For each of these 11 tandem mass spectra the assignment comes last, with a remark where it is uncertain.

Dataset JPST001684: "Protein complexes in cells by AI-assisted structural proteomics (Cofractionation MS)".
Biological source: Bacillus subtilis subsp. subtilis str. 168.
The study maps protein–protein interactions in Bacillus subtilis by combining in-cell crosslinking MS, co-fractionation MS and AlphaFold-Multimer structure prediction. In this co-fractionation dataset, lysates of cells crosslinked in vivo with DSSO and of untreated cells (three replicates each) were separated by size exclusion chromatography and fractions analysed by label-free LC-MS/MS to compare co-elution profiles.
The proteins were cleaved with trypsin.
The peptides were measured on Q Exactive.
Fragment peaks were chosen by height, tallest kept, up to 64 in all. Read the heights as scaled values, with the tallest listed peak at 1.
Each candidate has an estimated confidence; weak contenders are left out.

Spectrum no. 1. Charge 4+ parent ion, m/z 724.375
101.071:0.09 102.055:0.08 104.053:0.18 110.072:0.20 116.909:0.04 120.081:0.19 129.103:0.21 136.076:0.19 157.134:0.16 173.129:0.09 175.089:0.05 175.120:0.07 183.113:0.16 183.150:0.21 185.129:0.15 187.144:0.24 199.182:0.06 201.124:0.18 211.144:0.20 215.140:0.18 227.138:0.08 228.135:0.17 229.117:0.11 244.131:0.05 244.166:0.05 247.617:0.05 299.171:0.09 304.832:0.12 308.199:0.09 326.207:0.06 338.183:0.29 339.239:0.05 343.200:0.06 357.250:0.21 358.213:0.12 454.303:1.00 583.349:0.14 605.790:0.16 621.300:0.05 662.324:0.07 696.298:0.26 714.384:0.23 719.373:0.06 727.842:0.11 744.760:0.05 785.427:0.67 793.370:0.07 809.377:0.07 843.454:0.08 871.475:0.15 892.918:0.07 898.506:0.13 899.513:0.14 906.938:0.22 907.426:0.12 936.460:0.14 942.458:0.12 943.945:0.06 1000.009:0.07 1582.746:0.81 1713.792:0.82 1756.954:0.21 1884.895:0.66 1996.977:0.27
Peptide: SGALRDMVQN(deam)HIMQMVALLAMEPPIK, probability 65%; or SGALRDMVQ(deam)NHIMQMVALLAMEPPIK, probability 30%
The site of the modification is ambiguous.
Precursor neutral mass: 2893.471 Da
Peak assignments under the best match:
- 357.250: y3+
- 454.303: y4+
- 583.349: y5+
- 714.384: y6+
- 785.427: y7+
- 898.506: y8+
- 605.790: b11++
- 662.324: b12++
- 727.842: b13++
- 1582.746: b14+
- 1713.792: b15+
- 906.938: b16++
- 942.458: b17++
- 1996.977: b18+
- 129.103: y1-H2O+
- 339.239: y3-H2O+
- 157.134: int AL-CO
- 183.150: int PI-CO
- 185.129: int AL
- 211.144: int PI
- 228.135: int VQ
- 308.199: int PPI
- 101.071: Imm-Q
- 102.055: Imm-E
- 104.053: Imm-M
- 110.072: Imm-H
- 899.513: y8+ M+1

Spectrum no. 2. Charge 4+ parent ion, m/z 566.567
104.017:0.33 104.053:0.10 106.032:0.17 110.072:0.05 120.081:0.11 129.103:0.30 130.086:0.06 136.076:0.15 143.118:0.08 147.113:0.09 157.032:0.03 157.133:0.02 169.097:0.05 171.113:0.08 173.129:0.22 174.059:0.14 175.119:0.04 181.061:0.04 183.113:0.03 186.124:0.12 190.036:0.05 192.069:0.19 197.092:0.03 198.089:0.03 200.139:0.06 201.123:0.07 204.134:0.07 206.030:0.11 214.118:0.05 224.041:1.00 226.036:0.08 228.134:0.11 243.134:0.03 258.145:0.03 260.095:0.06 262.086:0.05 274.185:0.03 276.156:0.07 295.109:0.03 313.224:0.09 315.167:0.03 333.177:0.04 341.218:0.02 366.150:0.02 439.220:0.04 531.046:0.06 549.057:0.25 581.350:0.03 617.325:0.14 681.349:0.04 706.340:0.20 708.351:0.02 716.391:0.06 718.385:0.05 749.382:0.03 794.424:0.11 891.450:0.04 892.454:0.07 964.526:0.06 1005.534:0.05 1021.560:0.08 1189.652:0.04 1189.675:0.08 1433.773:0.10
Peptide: RRPRPNVAE(me)VMNIVGNIEGK, probability 10%; or R(me)RPRPNVAEVMNIVGNIEGK, probability 10%; or RR(me)PRPNVAEVMNIVGNIEGK, probability 10%; or RRPR(me)PNVAEVMNIVGNIEGK, probability 10%
The site of the modification is ambiguous.
Precursor neutral mass: 2262.239 Da
Peak assignments under the best match:
- 147.113: y1+
- 204.134: y2+
- 333.177: y3+
- 617.325: y6+
- 716.391: y7+
- 129.103: y1-H2O+
- 130.086: y1-NH3+
- 186.124: y2-H2O+
- 315.167: y3-H2O+
- 1021.560: b18-H2O++
- 104.053: Imm-M

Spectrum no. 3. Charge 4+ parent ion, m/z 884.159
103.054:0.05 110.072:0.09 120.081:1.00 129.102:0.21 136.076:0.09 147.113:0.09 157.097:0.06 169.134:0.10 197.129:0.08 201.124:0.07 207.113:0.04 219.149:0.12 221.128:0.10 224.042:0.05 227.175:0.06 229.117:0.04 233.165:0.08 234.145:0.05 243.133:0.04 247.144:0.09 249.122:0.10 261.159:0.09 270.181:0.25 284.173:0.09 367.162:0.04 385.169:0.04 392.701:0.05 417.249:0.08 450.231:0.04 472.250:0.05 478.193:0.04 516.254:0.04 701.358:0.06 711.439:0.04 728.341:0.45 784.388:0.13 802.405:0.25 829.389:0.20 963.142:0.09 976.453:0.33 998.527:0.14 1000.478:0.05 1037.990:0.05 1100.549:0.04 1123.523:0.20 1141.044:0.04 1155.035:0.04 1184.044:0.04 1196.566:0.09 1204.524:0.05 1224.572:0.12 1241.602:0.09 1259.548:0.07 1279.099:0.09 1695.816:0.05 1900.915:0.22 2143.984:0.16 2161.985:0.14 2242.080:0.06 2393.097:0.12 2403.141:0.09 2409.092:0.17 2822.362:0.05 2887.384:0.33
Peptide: LRSDGTATPVQN[+0.9840]GDRSPFC[+71.0371]SFTFFTPDMTHK selected as M+1, probability 85%
Precursor neutral mass: 3532.607 Da (M+1 peak)
Peak assignments:
- 147.113: y1+
- 284.173: y2+
- 516.254: y4+
- 728.341: y6+
- 829.389: y7+
- 976.453: y8+
- 1123.523: y9+
- 1224.572: y10+
- 472.250: b4+
- 701.358: b7+
- 802.405: b8+
- 450.231: b9++
- 998.527: b10+
- 1241.602: b12+
- 1900.915: b18+
- 1037.990: b19++
- 2161.985: b20+
- 1155.035: b21++
- 1279.099: b23++
- 129.102: y1-H2O+
- 1259.548: y21-NH3++
- 784.388: b8-H2O+
- 392.701: b8-H2O++
- 2143.984: b20-H2O+
- 2393.097: b22-NH3+
- 1196.566: b22-H2O++
- 169.134: int PV-CO
- 197.129: int PV
- 221.128: int FT-CO
- 249.122: int FT
- 110.072: Imm-H
- 120.081: Imm-F

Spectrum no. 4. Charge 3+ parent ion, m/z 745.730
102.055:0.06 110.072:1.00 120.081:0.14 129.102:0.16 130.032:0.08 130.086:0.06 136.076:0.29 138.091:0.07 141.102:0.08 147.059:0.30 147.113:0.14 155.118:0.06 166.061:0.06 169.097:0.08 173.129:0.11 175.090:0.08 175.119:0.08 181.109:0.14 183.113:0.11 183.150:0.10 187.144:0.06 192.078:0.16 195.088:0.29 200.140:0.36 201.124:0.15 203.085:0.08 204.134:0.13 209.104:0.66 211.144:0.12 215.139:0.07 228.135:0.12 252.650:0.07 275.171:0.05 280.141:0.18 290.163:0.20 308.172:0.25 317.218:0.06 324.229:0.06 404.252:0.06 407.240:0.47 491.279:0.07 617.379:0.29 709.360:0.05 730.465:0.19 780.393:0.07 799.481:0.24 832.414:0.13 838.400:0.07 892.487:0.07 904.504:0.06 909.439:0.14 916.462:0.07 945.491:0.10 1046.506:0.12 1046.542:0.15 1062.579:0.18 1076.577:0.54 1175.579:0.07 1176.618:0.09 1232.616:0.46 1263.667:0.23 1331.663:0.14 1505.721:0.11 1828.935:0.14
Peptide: HGIVPIIC[+71.0371]VGETLE[+14.0157]EREAGK, probability 10%; or HGIVPIIC[+71.0371]VGETLEE[+14.0157]REAGK, probability 10%; or HGIVPIIC[+71.0371]VGETLEERE[+14.0157]AGK, probability 10%; or HGIVPIIC[+71.0371]VGETLEER[+14.0157]EAGK, probability 10%
The site of the modification is ambiguous.
Precursor neutral mass: 2234.168 Da
Peak assignments under the best match:
- 147.113: y1+
- 204.134: y2+
- 275.171: y3+
- 138.091: y3++
- 832.414: y7+
- 945.491: y8+
- 1046.542: y9+
- 1175.579: y10+
- 1232.616: y11+
- 1331.663: y12+
- 1505.721: y13+
- 1828.935: y16+
- 195.088: b2+
- 308.172: b3+
- 407.240: b4+
- 252.650: b5++
- 617.379: b6+
- 730.465: b7+
- 904.504: b8+
- 129.102: y1-H2O+
- 130.086: y1-NH3+
- 290.163: b3-H2O+
- 183.150: int PI-CO
- 187.144: int TL-CO
- 211.144: int PI
- 215.139: int TL
- 324.229: int PII
- 102.055: Imm-E
- 110.072: Imm-H

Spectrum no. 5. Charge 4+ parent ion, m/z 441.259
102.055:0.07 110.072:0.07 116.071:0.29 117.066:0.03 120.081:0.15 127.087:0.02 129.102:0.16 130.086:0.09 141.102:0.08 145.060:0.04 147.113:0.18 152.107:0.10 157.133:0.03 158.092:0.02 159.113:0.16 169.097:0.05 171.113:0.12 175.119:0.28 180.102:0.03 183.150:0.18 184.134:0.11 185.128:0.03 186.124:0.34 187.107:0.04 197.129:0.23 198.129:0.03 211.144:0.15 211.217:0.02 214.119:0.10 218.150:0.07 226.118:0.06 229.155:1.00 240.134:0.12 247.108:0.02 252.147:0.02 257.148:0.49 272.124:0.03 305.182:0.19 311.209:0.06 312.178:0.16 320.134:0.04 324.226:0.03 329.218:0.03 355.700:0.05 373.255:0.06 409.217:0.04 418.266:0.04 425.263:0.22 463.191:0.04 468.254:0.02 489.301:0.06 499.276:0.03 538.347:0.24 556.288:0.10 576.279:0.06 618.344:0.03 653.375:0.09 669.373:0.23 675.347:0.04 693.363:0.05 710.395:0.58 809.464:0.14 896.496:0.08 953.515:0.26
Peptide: EAHE(me)LVKPILEAISAK, probability 35%
Precursor neutral mass: 1761.007 Da
Peak assignments:
- 147.113: y1+
- 218.150: y2+
- 305.182: y3+
- 418.266: y4+
- 489.301: y5+
- 618.344: y6+
- 693.363: b6+
- 129.102: y1-H2O+
- 130.086: y1-NH3+
- 320.134: b3-H2O+
- 463.191: b4-H2O+
- 576.279: b5-H2O+
- 675.347: b6-H2O+
- 102.055: a1+
- 110.072: Imm-H

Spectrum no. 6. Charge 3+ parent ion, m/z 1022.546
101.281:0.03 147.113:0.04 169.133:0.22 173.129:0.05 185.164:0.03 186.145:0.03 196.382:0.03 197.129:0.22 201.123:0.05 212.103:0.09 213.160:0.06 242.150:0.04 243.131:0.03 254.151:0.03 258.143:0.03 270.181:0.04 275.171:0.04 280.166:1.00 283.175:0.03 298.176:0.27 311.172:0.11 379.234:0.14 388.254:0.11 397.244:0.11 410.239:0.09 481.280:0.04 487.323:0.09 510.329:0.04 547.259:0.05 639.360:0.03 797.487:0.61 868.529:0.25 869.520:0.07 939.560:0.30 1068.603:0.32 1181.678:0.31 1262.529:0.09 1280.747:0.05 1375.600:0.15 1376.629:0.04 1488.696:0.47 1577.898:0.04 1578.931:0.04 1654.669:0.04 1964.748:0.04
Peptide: IGM(ox)TQVFAEN(-nh3)GDLIPVTVIEAAPNVVLQK, probability 65%
Precursor neutral mass: 3064.616 Da
Peak assignments:
- 147.113: y1+
- 275.171: y2+
- 388.254: y3+
- 487.323: y4+
- 797.487: y7+
- 868.529: y8+
- 939.560: y9+
- 1068.603: y10+
- 1181.678: y11+
- 1280.747: y12+
- 1577.898: y15+
- 547.259: b5+
- 1262.529: b12+
- 1375.600: b13+
- 1488.696: b14+
- 258.143: y2-NH3+
- 254.151: b3-CH4SO+
- 169.133: int PV-CO
- 173.129: int VT-CO
- 185.164: int VI-CO
- 197.129: int PV
- 201.123: int VT
- 212.103: int PN
- 213.160: int VI
- 242.150: int LQ
- 243.131: int IE
- 280.166: int PVT-H2O
- 298.176: int PVT
- 311.172: int PNV
- 397.244: int PVTV
- 410.239: int PNVV
- 510.329: int PVTVI

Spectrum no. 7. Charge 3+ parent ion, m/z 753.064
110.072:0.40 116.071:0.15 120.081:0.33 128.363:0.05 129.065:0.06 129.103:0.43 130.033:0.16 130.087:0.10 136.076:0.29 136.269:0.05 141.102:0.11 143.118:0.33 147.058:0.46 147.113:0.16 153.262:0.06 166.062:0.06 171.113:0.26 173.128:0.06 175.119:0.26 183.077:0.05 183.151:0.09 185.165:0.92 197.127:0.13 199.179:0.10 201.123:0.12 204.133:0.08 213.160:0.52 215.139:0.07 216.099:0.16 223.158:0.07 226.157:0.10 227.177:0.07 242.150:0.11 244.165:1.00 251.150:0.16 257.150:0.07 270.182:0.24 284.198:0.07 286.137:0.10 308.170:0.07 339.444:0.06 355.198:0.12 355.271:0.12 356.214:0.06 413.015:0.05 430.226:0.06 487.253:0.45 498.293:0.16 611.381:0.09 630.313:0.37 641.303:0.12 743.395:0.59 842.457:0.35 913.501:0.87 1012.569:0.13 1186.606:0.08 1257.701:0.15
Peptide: VIGIDLGTTNSC[+71.0371]VAVLE[+14.0157]GGEPK, probability 40%
Precursor neutral mass: 2256.170 Da
Peak assignments:
- 147.113: y1+
- 244.165: y2+
- 430.226: y4+
- 487.253: y5+
- 630.313: y6+
- 743.395: y7+
- 842.457: y8+
- 913.501: y9+
- 1012.569: y10+
- 1186.606: y11+
- 213.160: b2+
- 270.182: b3+
- 498.293: b5+
- 611.381: b6+
- 129.103: y1-H2O+
- 130.087: y1-NH3+
- 226.157: y2-H2O+
- 355.198: y3-H2O+
- 185.165: a2+
- 143.118: int IG-CO
- 171.113: int IG
- 216.099: int TN
- 257.150: int LE[+14.0157]
- 284.198: int IGI
- 286.137: int GID

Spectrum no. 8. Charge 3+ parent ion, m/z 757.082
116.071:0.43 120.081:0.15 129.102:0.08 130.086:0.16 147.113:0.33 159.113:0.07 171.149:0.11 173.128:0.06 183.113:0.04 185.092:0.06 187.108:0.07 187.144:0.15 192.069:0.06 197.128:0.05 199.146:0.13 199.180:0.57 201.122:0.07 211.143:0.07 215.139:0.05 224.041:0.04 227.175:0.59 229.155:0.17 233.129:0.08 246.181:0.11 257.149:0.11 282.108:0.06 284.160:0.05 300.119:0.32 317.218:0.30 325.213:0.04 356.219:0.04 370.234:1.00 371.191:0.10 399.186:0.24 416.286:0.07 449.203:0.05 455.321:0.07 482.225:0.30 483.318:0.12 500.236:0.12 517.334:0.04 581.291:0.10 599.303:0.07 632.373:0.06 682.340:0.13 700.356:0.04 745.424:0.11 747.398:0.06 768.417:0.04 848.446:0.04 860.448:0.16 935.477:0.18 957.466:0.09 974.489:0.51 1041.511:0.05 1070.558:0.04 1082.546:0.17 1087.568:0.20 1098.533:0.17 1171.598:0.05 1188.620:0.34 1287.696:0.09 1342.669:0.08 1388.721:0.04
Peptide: LLE(me)IPSDVTVTLNDNNTVAVK, probability 90%
Mods: methylation on E3
Monoisotopic mass: 2268.2213 Da
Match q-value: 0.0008
Precursor neutral mass: 2268.224 Da
Peak assignments:
- 147.113: y1+
- 246.181: y2+
- 317.218: y3+
- 159.113: y3++
- 416.286: y4+
- 517.334: y5+
- 745.424: y7+
- 860.448: y8+
- 974.489: y9+
- 1087.568: y10+
- 1188.620: y11+
- 1287.696: y12+
- 227.175: b2+
- 370.234: b3+
- 483.318: b4+
- 129.102: y1-H2O+
- 130.086: y1-NH3+
- 229.155: y2-NH3+
- 957.466: y9-NH3+
- 1171.598: y11-NH3+
- 199.180: a2+
- 455.321: a4+
- 173.128: int VT-CO
- 183.113: int VT-H2O
- 185.092: int PS
- 187.144: int TL-CO
- 197.128: int TL-H2O
- 201.122: int VT
- 211.143: int IP
- 215.139: int TL
- 257.149: int LE(me)
- 282.108: int PSD-H2O
- 300.119: int PSD
- 399.186: int PSDV
- 500.236: int PSDVT
- 599.303: int PSDVTV

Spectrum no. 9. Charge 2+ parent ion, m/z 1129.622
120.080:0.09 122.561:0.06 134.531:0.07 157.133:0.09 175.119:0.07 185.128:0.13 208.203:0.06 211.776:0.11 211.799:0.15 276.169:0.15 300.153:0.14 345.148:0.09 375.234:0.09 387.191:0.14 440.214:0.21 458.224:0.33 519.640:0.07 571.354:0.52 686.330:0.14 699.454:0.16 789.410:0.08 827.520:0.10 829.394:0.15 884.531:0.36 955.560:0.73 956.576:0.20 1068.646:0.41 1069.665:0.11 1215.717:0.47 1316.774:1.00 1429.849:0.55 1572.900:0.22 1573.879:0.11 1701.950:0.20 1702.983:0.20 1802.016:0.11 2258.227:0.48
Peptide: AIDSAVEE(me)LTFIAGQKPVVTR, probability 90%
Mods: methylation on E8
Monoisotopic mass: 2257.2318 Da
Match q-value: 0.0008
Precursor neutral mass: 2257.229 Da
Peak assignments:
- 175.119: y1+
- 276.169: y2+
- 375.234: y3+
- 571.354: y5+
- 699.454: y6+
- 827.520: y7+
- 884.531: y8+
- 955.560: y9+
- 1068.646: y10+
- 1215.717: y11+
- 1316.774: y12+
- 1429.849: y13+
- 1572.900: y14+
- 1701.950: y15+
- 185.128: b2+
- 300.153: b3+
- 387.191: b4+
- 458.224: b5+
- 686.330: b7+
- 829.394: b8+
- 440.214: b5-H2O+
- 157.133: a2+
- 2258.227: precursor+
- 120.080: Imm-F

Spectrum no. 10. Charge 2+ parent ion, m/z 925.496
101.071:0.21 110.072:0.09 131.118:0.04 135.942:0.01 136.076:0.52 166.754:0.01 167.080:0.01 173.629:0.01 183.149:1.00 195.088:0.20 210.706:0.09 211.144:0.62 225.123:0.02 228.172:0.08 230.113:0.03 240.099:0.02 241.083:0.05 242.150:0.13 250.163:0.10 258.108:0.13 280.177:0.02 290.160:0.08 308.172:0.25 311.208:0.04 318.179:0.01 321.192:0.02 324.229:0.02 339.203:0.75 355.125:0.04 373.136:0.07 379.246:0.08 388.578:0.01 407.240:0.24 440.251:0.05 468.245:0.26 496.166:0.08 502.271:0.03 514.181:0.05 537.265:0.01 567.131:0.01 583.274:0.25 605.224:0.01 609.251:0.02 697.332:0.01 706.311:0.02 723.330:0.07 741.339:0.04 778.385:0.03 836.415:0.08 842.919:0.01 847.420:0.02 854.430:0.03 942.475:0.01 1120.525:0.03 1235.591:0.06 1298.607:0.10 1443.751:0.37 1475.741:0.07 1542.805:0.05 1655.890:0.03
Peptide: HGIVPIIC[+71.0371]VGETLEE[+14.0157]R, probability 30%
Precursor neutral mass: 1848.977 Da
Peak assignments:
- 318.179: y2+
- 847.420: y7+
- 1120.525: y9+
- 1443.751: y12+
- 1542.805: y13+
- 1655.890: y14+
- 195.088: b2+
- 308.172: b3+
- 407.240: b4+
- 290.160: b3-H2O+
- 280.177: a3+
- 379.246: a4+
- 324.229: int PII
- 110.072: Imm-H

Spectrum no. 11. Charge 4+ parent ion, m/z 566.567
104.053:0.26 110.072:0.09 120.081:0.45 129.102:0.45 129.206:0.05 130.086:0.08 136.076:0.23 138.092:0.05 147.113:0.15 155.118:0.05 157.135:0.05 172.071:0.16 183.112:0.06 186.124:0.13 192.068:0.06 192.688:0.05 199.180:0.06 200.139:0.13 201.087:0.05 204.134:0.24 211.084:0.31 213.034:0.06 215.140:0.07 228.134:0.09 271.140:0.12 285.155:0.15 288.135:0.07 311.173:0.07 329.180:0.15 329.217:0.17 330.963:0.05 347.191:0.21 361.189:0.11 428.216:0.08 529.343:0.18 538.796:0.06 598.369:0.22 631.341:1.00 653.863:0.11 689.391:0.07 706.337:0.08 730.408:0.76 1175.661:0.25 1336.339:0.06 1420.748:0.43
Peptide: RRPRPNVAEVMNIVGNIE(me)GK, probability 40%
Precursor neutral mass: 2262.239 Da
Peak assignments:
- 147.113: y1+
- 204.134: y2+
- 347.191: y3+
- 631.341: y6+
- 730.408: y7+
- 1175.661: b10+
- 653.863: b11++
- 1420.748: b12+
- 129.102: y1-H2O+
- 130.086: y1-NH3+
- 186.124: y2-H2O+
- 329.180: y3-H2O+
- 172.071: int GN
- 200.139: int NI-CO
- 201.087: int AE
- 228.134: int NI
- 271.140: int VGN
- 285.155: int NVA
- 311.173: int PNV
- 428.216: int GNIE(me)
- 104.053: Imm-M